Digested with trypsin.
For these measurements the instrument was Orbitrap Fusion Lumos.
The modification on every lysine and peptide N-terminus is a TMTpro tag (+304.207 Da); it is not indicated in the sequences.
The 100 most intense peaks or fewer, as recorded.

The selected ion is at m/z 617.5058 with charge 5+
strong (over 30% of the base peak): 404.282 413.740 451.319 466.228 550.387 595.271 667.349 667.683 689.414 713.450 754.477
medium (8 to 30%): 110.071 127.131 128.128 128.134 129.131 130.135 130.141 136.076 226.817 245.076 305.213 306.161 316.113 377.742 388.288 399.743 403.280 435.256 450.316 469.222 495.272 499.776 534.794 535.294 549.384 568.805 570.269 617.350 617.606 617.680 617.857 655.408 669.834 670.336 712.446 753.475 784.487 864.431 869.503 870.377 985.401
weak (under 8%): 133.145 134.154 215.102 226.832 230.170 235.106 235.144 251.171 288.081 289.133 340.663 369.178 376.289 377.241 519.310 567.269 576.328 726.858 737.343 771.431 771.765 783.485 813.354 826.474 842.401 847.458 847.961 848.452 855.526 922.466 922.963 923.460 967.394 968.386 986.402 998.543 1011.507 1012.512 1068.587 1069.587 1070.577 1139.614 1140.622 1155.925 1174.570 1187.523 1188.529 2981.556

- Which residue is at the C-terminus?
  Arginine, written R.

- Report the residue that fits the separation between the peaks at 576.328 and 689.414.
  Subtraction gives 113.086, which matches the residue mass of leucine or isoleucine (L/I) (113.084).

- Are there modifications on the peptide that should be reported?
  No modifications to list.

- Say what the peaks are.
  110.071 imm. H, 127.131 reporter ion, 128.128 reporter ion, 128.134 reporter ion, 129.131 reporter ion, 130.135 reporter ion, 130.141 reporter ion, 133.145 reporter ion, 134.154 reporter ion, 136.076 imm. Y, 288.081 DGD internal, 289.133 y2-NH3, 305.213 cleaved tag, 306.161 y2, 340.663 y5-H2O++, 376.289 a1, 404.282 b1, 413.740 b5++, 469.222 y3, 495.272 b6++, 519.310 b2, 568.805 b7++, 570.269 y4, 576.328 b3, 667.349 b12+++, 667.683 b12+++ isotope, 669.834 b9++, 670.336 b9++ isotope, 689.414 b4, 726.858 b10++, 813.354 y6, 826.474 b5, 870.377 y7, 967.394 y8-H2O, 985.401 y8, 986.402 y8 isotope

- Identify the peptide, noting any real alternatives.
  VDGLHYFSDNKDVDGDQTYMR - 0.99
Probable co-eluting peptide: VPPGVDEAAYVK (3+), giving 451.319 y1, 550.387 y2, 655.408 b4, 713.450 y3, 754.477 b5, 784.487 y4, 855.526 y5, 869.503 b6, 998.543 b7, 1069.587 b8, 1140.622 b9